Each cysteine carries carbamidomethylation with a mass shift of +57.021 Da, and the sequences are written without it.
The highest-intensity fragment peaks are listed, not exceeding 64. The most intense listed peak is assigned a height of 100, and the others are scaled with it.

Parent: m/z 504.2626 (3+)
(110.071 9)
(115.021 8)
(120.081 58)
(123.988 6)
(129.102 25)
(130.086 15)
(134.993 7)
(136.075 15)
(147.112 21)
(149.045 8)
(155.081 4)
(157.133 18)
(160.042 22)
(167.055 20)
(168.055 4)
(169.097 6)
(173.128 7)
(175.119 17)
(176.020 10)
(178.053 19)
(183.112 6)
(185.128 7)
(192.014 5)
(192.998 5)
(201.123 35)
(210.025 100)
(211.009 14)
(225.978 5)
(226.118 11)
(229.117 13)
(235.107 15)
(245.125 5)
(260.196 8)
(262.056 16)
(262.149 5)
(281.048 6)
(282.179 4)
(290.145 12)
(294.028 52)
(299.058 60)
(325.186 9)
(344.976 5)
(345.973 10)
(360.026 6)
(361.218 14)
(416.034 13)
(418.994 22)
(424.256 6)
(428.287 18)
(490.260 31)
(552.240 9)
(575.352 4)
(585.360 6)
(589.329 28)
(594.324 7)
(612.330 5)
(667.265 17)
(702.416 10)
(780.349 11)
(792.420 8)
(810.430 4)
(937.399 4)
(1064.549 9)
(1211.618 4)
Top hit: LADFSCNKFPAIK
Reliability: good, 90%
Modified residues: only the fixed ones | Chemical formula: C69H107N17O19S | Explained intensity: 20% | Bonds covered: 7 of 12 | From protein: Protein-glutamine gamma-glutamyltransferase E (TGM3, Q08188) | Taxon: Homo sapiens | Neutral mass: 1509.766 Da
Peaks accounted for: 120.081 (imm F), 129.102 (y1-H2O+), 130.086 (y1-NH3+), 147.112 (y1+), 157.133 (a2+), 185.128 (b2+), 260.196 (y2+), 428.287 (y4+), 575.352 (y5+), 1064.549 (y9+), 1211.618 (y10+)

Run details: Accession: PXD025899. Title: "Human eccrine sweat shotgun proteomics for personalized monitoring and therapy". The sample was taken from Homo sapiens. Conditions of this sample: material: eccrine sweat; clinical group: healthy. Peptides were produced with trypsin as the protease. Instrument | Q Exactive Plus. Where isotope peaks gave a fragment's charge, it was converted to its singly charged m/z.